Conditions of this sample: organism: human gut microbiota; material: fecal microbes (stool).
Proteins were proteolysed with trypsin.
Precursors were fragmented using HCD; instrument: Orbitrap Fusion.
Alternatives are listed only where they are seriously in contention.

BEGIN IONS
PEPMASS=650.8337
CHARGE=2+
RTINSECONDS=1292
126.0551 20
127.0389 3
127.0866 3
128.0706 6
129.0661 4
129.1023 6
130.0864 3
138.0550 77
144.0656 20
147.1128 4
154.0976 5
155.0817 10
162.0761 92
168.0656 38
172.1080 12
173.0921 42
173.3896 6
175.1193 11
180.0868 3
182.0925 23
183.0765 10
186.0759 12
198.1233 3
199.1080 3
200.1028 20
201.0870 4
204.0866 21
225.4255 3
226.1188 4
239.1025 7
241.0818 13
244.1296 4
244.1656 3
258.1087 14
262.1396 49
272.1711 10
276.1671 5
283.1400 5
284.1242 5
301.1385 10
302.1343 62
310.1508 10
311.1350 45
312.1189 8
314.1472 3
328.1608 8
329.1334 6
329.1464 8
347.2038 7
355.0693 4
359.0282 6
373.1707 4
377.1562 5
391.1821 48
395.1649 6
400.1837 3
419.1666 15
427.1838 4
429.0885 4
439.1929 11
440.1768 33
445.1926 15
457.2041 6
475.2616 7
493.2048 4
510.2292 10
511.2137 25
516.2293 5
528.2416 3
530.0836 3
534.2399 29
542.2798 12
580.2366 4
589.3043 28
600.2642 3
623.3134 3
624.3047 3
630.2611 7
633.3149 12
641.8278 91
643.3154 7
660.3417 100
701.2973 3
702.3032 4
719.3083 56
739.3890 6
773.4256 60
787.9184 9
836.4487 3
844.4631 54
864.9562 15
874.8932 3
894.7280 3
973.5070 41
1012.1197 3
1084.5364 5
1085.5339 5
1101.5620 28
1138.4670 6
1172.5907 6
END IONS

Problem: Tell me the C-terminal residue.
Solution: Arginine, written R.

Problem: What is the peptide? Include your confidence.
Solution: QAQEAIANQATR - 99%

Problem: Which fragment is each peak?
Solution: 155.0817 int. AT-H2O, 172.1080 a2, 173.0921 int. AT, 175.1193 y1, 182.0925 b2-H2O, 183.0765 b2-NH3, 200.1028 b2, 201.0870 int. EA, 258.1087 int. QE, 276.1671 y2, 310.1508 b3-H2O, 311.1350 b3-NH3, 314.1472 int. ANQ, 328.1608 b3, 329.1464 int. AQE, 347.2038 y3, 400.1837 int. AQEA, 439.1929 b4-H2O, 440.1768 b4-NH3, 457.2041 b4, 475.2616 y4, 510.2292 b5-H2O, 511.2137 b5-NH3, 528.2416 b5, 542.2798 y10-H2O++, 589.3043 y5, 623.3134 b6-H2O, 624.3047 b6-NH3, 641.8278 precursor-H2O++, 643.3154 y6-NH3, 660.3417 y6, 773.4256 y7, 844.4631 y8, 973.5070 y9, 1084.5364 y10-NH3, 1085.5339 y10-NH3 M+1, 1101.5620 y10, 1172.5907 y11

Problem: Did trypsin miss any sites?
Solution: The peptide contains none.

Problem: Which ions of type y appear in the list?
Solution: y1, y2, y3, y4, y5, y6, y7, y8, y9, y10 and y11.